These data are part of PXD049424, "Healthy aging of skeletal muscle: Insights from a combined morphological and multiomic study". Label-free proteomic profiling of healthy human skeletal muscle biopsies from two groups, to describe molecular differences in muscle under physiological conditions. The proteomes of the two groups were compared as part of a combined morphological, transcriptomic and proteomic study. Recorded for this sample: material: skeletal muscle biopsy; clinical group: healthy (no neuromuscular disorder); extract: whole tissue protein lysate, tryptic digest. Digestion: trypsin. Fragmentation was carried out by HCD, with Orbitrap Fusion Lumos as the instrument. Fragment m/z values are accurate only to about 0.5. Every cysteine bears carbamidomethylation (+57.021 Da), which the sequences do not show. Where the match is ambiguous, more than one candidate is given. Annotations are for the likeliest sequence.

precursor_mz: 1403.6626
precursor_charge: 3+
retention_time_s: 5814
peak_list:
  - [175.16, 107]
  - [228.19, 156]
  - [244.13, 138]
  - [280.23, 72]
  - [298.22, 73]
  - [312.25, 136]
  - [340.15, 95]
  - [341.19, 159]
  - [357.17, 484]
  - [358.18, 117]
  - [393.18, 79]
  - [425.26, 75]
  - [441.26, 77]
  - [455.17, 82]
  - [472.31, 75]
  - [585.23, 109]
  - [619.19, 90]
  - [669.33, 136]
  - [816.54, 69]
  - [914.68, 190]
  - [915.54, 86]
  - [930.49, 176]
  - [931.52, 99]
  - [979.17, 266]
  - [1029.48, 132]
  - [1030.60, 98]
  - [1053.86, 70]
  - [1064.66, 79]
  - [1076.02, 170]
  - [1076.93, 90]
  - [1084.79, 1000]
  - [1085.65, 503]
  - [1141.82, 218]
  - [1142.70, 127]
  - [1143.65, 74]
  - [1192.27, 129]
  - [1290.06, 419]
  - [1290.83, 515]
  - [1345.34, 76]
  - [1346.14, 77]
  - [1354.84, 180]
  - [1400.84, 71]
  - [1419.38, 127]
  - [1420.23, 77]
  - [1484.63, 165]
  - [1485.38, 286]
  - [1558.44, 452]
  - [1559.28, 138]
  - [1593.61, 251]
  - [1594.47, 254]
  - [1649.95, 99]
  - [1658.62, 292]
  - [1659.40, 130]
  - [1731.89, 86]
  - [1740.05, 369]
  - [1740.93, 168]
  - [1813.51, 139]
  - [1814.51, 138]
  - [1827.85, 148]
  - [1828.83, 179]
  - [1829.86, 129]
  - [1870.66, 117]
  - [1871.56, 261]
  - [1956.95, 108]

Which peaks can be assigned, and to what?
* 175.16 = y1+
* 312.25 = y2+
* 441.26 = y3+
* 669.33 = y5+
* 930.49 = y7+
* 1029.48 = y8+
* 1400.84 = y11+
* 1084.79 = y18++
* 1290.06 = y22++
* 1593.61 = y27++
* 1870.66 = y31++
* 228.19 = b2+
* 357.17 = b3+
* 585.23 = b5+
* 1345.34 = y23-H2O++
* 340.15 = b3-NH3+
* 914.68 = y15++ or b15++
* 1484.63 = b12-H2O+ or y25++
* 1827.85 = y15+ or b15+
* 358.18 = b3+ isotope
* 931.52 = y7+ isotope
* 1030.60 = y8+ isotope

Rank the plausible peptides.
* LNEIDFYEAFMEEPVTIPDKPNSEEEIVNFVEEHR | very high, 99%